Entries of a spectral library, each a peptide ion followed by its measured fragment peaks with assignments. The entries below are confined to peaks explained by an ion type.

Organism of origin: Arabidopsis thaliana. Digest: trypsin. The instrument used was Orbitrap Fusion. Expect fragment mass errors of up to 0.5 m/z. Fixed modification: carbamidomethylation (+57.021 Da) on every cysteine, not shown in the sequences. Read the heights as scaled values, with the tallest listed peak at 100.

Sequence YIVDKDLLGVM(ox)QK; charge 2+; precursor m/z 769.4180
mz: 249.18; rel_int: 59; ion: a2
mz: 348.32; rel_int: 32; ion: a3
mz: 422.25; rel_int: 40; ion: y3
mz: 578.37; rel_int: 29; ion: y5
mz: 619.15; rel_int: 100; ion: b5
mz: 688.08; rel_int: 61; ion: y12^2+
mz: 691.34; rel_int: 41; ion: y6
mz: 734.36; rel_int: 40; ion: b6
mz: 760.56; rel_int: 63; ion: precursor-18^2+
mz: 919.49; rel_int: 28; ion: y8
mz: 1099.54; rel_int: 29; ion: b10-17
mz: 1162.67; rel_int: 54; ion: y10
Posterior probability: 0.99

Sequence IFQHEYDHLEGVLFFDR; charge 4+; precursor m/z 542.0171
mz: 120.21; rel_int: 25; ion: Imm-F
mz: 175.05; rel_int: 31; ion: y1
mz: 233.17; rel_int: 16; ion: a2
mz: 261.21; rel_int: 8; ion: b2
mz: 273.17; rel_int: 9; ion: y2-17
mz: 290.17; rel_int: 18; ion: y2
mz: 292.62; rel_int: 8; ion: y4^2+
mz: 420.27; rel_int: 8; ion: y3-17
mz: 437.20; rel_int: 100; ion: y3
mz: 438.21; rel_int: 21; ion: y3 13C
mz: 535.85; rel_int: 58; ion: b8^2+
mz: 583.31; rel_int: 6; ion: b9-18^2+
mz: 584.29; rel_int: 96; ion: y4
mz: 585.29; rel_int: 34; ion: y4 13C
mz: 592.46; rel_int: 28; ion: b9^2+
mz: 655.33; rel_int: 9; ion: b5
mz: 656.64; rel_int: 25; ion: b10^2+
mz: 685.26; rel_int: 86; ion: b11^2+
mz: 697.35; rel_int: 20; ion: y5
mz: 698.40; rel_int: 10; ion: y5 13C
mz: 735.03; rel_int: 23; ion: b12^2+
mz: 853.44; rel_int: 7; ion: y7
mz: 933.40; rel_int: 21; ion: b7
mz: 934.40; rel_int: 14; ion: b7 13C
mz: 982.45; rel_int: 17; ion: y8
mz: 983.54; rel_int: 7; ion: y8 13C
mz: 1052.45; rel_int: 6; ion: b8-18
mz: 1053.46; rel_int: 7; ion: b8-17
mz: 1070.45; rel_int: 19; ion: b8
mz: 1071.49; rel_int: 12; ion: b8 13C
Posterior probability: 0.99

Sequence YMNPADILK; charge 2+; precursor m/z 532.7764
mz: 129.16; rel_int: 20; ion: y1-18
mz: 147.18; rel_int: 26; ion: y1
mz: 260.26; rel_int: 27; ion: y2
mz: 267.07; rel_int: 100; ion: a2
mz: 295.07; rel_int: 17; ion: b2
mz: 488.44; rel_int: 26; ion: y4
mz: 524.05; rel_int: 16; ion: precursor-18^2+
mz: 559.36; rel_int: 24; ion: y5
mz: 656.47; rel_int: 76; ion: y6
mz: 657.48; rel_int: 37; ion: y6 13C
mz: 770.48; rel_int: 60; ion: y7
mz: 901.57; rel_int: 23; ion: y8
Posterior probability: 0.99

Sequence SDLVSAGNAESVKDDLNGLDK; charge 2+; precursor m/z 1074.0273
mz: 262.16; rel_int: 35; ion: y2
mz: 316.15; rel_int: 100; ion: b3
mz: 432.17; rel_int: 28; ion: y4
mz: 546.33; rel_int: 27; ion: y5
mz: 555.23; rel_int: 24; ion: b6-18
mz: 757.35; rel_int: 24; ion: y7-17
mz: 774.22; rel_int: 39; ion: y7
mz: 788.09; rel_int: 84; ion: y15^2+
mz: 815.44; rel_int: 33; ion: b9
mz: 823.76; rel_int: 41; ion: y16^2+
mz: 867.18; rel_int: 82; ion: y17^2+
mz: 916.88; rel_int: 48; ion: y18^2+
mz: 973.12; rel_int: 45; ion: y19^2+
mz: 1017.39; rel_int: 50; ion: y9
mz: 1018.53; rel_int: 27; ion: y9 13C
mz: 1030.43; rel_int: 25; ion: y20^2+
mz: 1186.54; rel_int: 24; ion: y11-17
mz: 1203.59; rel_int: 56; ion: y11
mz: 1204.59; rel_int: 38; ion: y11 13C
mz: 1332.72; rel_int: 33; ion: y12
mz: 1385.76; rel_int: 23; ion: y13-18
mz: 1403.82; rel_int: 28; ion: y13
mz: 1404.71; rel_int: 22; ion: y13 13C
mz: 1732.93; rel_int: 41; ion: y17
mz: 1733.96; rel_int: 50; ion: y17 13C
Posterior probability: 0.99

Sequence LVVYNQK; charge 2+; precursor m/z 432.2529
mz: 130.19; rel_int: 5; ion: y1-17
mz: 136.14; rel_int: 14; ion: Imm-Y
mz: 147.18; rel_int: 8; ion: y1
mz: 185.20; rel_int: 100; ion: a2
mz: 213.14; rel_int: 30; ion: b2
mz: 257.08; rel_int: 10; ion: y2-18
mz: 258.15; rel_int: 27; ion: y2-17
mz: 275.20; rel_int: 18; ion: y2
mz: 312.22; rel_int: 9; ion: b3
mz: 372.14; rel_int: 19; ion: y3-17
mz: 373.13; rel_int: 4; ion: y3-17 13C
mz: 389.21; rel_int: 49; ion: y3
mz: 390.28; rel_int: 9; ion: y3 13C
mz: 534.23; rel_int: 5; ion: y4-18
mz: 535.34; rel_int: 10; ion: y4-17
mz: 552.37; rel_int: 40; ion: y4
mz: 553.36; rel_int: 4; ion: y4 13C
mz: 634.37; rel_int: 17; ion: y5-17
mz: 635.35; rel_int: 6; ion: y5-17 13C
mz: 651.37; rel_int: 68; ion: y5
mz: 652.38; rel_int: 17; ion: y5 13C
mz: 750.38; rel_int: 16; ion: y6
Posterior probability: 0.99

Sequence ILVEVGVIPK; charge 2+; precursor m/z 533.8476
mz: 130.11; rel_int: 19; ion: y1-17
mz: 199.16; rel_int: 100; ion: a2
mz: 226.09; rel_int: 20; ion: y2-18
mz: 227.20; rel_int: 72; ion: b2
mz: 244.16; rel_int: 77; ion: y2
mz: 357.19; rel_int: 42; ion: y3
mz: 456.32; rel_int: 20; ion: y4
mz: 513.41; rel_int: 17; ion: y5
mz: 612.41; rel_int: 36; ion: y6
mz: 613.34; rel_int: 17; ion: y6 13C
mz: 741.47; rel_int: 29; ion: y7
mz: 840.58; rel_int: 99; ion: y8
Posterior probability: 0.99